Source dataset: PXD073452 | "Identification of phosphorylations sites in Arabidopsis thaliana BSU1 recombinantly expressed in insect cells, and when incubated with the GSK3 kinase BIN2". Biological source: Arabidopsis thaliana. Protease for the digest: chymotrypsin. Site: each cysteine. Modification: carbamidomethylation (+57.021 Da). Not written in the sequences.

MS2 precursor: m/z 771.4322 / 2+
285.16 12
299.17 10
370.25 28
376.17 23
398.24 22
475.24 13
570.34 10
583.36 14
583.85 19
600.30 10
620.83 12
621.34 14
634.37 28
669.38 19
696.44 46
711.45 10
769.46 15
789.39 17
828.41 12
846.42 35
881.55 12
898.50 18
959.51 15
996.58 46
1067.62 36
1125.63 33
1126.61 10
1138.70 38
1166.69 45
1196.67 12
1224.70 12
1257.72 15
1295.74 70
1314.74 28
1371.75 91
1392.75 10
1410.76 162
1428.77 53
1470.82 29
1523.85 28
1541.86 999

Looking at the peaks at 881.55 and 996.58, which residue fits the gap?
Delta = 115.03; match: aspartate (D) (residue mass 115.03).

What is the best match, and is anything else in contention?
{"AVGGLGKLGKDAVEDL": "almost certain"}

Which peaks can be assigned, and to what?
285.16 b4, 370.25 a5, 376.17 y3, 398.24 b5, 475.24 y4, 583.36 b7, 583.85 b13²⁺, 696.44 b8, 789.39 y7, 828.41 y8-H2O, 846.42 y8, 881.55 b10, 959.51 y9, 996.58 b11, 1067.62 b12, 1126.61 y11-H2O, 1138.70 a13, 1166.69 b13, 1257.72 y12, 1295.74 b14, 1314.74 y13, 1371.75 y14, 1392.75 b15-H2O, 1410.76 b15, 1470.82 y15, 1541.86 prec

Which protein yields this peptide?
Dermcidin (DCD, P81605, Homo sapiens), residues 76 to 91.

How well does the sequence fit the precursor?
m/z calculated: 771.4303. Resulting error: +2.4 ppm.